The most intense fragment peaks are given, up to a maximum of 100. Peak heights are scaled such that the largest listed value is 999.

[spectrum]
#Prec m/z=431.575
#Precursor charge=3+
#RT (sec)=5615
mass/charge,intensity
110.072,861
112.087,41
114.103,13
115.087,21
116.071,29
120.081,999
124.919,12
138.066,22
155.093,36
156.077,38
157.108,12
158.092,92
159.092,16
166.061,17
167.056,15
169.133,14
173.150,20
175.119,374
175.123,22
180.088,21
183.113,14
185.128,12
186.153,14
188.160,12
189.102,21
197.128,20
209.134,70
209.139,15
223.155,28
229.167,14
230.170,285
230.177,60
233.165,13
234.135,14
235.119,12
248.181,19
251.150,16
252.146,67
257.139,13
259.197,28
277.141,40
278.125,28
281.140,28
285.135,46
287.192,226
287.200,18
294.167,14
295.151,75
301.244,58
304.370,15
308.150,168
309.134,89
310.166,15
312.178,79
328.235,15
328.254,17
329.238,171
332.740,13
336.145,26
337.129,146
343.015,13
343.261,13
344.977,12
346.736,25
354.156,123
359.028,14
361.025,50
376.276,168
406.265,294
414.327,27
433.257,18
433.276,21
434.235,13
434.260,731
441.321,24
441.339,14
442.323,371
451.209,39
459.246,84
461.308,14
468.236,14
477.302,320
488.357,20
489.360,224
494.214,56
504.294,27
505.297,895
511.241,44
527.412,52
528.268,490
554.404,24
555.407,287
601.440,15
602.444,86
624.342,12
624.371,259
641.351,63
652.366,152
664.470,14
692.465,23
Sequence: [TMT6plex]-GFAFIS[Dehydrated]FHR - fairly high
Modifications: a TMT 6/10/11-plex tag on the N-terminus and dehydration on S6; Formula: C61[13C]4H90N15[15N]O12; Bonds covered: 8 of 8; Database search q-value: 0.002; Source protein: Eukaryotic translation initiation factor 3 subunit G (EIF3G, O75821); Protein positions: 281-289; Protein's organism: Homo sapiens
Peak identities:
m/z 120.081: imm. F
m/z 505.297: b3
m/z 110.072: imm. H
m/z 434.260: b2
m/z 528.268: y4
m/z 175.119: y1
m/z 477.302: a3
m/z 406.265: a2
m/z 230.170: whole tag
m/z 624.371: a4
m/z 287.192: b1
m/z 652.366: b4
m/z 354.156: S[Dehydrated]FH internal
m/z 158.092: y1-NH3
m/z 459.246: y3
m/z 312.178: y2
m/z 295.151: y2-NH3
m/z 641.351: y5
m/z 285.135: FH internal
m/z 511.241: y4-NH3
m/z 112.087: imm. R-NH3
m/z 259.197: a1
m/z 336.145: S[Dehydrated]FH-H2O internal
m/z 183.113: IS[Dehydrated] internal
m/z 294.167: y2-H2O
m/z 257.139: FH-CO internal
m/z 157.108: y1-H2O

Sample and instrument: The sample analysed here came from Homo sapiens. Conditions of this sample: run type: fraction series; material: cells; fraction: 8. Enzyme used for proteolysis: trypsin. Instrument: Q Exactive HF, HCD.